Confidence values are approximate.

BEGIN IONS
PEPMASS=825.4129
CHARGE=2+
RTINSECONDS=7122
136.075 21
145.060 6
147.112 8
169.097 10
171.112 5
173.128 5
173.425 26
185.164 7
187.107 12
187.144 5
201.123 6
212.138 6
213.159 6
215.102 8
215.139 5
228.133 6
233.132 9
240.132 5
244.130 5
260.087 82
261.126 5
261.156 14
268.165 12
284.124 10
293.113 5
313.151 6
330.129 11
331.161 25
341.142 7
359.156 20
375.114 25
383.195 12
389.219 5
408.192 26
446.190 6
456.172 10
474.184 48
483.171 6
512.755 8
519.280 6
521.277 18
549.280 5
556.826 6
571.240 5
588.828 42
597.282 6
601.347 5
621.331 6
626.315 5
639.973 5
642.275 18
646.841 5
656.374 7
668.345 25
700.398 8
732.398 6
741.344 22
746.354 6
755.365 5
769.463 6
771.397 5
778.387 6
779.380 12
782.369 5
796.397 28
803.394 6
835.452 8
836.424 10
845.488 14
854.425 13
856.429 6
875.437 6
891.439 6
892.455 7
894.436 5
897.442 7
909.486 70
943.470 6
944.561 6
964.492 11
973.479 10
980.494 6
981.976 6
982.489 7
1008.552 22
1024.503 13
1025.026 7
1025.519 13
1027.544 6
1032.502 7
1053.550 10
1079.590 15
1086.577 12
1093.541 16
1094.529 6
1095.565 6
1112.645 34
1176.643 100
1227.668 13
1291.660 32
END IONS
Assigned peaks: 147.11 (y1); 261.16 (y2); 408.19 (y3); 521.28 (y4); 668.35 (y5); 796.40 (y6); 909.49 (y7); 1008.55 (y8); 1079.59 (y9); 1176.64 (y10); 588.83 (y10 2+); 1291.66 (y11); 145.06 (b2); 260.09 (b3); 359.16 (b4); 474.18 (b5); 571.24 (b6); 642.28 (b7); 741.34 (b8); 854.43 (b9); 982.49 (b10); 244.13 (y2-NH3); 779.38 (y6-NH3); 845.49 (y7-CH4SO); 892.46 (y7-NH3); 944.56 (y8-CH4SO); 1112.65 (y10-CH4SO); 556.83 (y10-CH4SO 2+); 1227.67 (y11-CH4SO); 341.14 (b4-H2O); 456.17 (b5-H2O); 836.42 (b9-H2O); 331.16 (a4); 446.19 (a5); 169.10 (internal-PA); 171.11 (internal-AV); 185.16 (internal-VL-CO); 187.11 (internal-DV-CO); 213.16 (internal-VL); 215.10 (internal-DV); 233.13 (internal-IM(ox)-CO); 261.13 (internal-IM(ox)); 268.17 (internal-PAV); 284.12 (internal-DPA); 330.13 (internal-DVD); 383.20 (internal-VDPA); 389.22 (internal-LQF); 656.37 (internal-PAVLQF)
Proposed peptide: SGDVDPAVLQFIM(ox)NK
Confidence: 0.99
Modified residues: oxidation on M13
Elemental formula: C72H116N18O24S
Theoretical neutral mass: 1648.8131 Da
Precursor error: -1.1 ppm
Intensity explained: 69%
Measured neutral mass: 1648.811 Da
Order not shown by the fragments: S1-G2

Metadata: Sample conditions: material: cell lysate; treatment: vehicle (DMSO); time: 4 h. Enzyme used for proteolysis: trypsin. These spectra were measured on Orbitrap Fusion.